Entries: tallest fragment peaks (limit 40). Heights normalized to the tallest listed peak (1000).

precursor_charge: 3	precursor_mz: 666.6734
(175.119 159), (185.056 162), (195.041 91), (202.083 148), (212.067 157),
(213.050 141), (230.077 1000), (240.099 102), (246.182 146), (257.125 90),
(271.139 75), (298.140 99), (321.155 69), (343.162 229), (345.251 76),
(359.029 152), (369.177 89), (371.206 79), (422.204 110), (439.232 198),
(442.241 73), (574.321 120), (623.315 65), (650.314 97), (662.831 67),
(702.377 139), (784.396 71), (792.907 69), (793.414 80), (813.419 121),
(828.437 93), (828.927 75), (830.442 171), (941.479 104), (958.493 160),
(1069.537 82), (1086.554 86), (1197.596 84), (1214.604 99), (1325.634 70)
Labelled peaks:
- 246.182: y2 +VK
- 345.251: y3 +V
- 574.321: y5 +ND
- 702.377: y6 +Q
- 830.442: y7 +Q
- 958.493: y8 +Q
- 1086.554: y9 +Q
- 1214.604: y10 +Q
- 792.907: y12^2 +K(gg)Q
- 230.077: b2 +DN
- 343.162: b3 +L
- 784.396: b6 +AK(gg)Q
- 813.419: y7-17
- 941.479: y8-17
- 1069.537: y9-17
- 1197.596: y10-17
- 1325.634: y11-17
- 662.831: y11-18^2
- 212.067: b2-18
- 213.050: b2-17
- 202.083: a2
- 257.125: internal QQ
- 371.206: internal K(gg)Q
- 442.241: internal AK(gg)Q
- 793.414: y12^2 M+1
Shortlist:
  DNLAK(gg)QQQQQQNDVVK | very strong, 99%
Modifications: a diglycine remnant of ubiquitin on K5; Formula: C81H136N28O31; Share of listed intensity explained: 69%; Cleavages seen: 11 of 15; Protein's organism: Homo sapiens; Precursor neutral mass: 1996.998 Da; Order not shown by the fragments: D1-N2, K5-Q6, N12-D13, V15-K16

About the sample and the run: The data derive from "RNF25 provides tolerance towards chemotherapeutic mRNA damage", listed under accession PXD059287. Species: Homo sapiens. The sample: strain: HAP1; material: cells; dose: 5 µM; time: 4 hours; extract: diGly (ubiquitin remnant) peptide enrichment. Digestion: trypsin. The measurements used Q Exactive Plus as the mass spectrometer and HCD for fragmentation.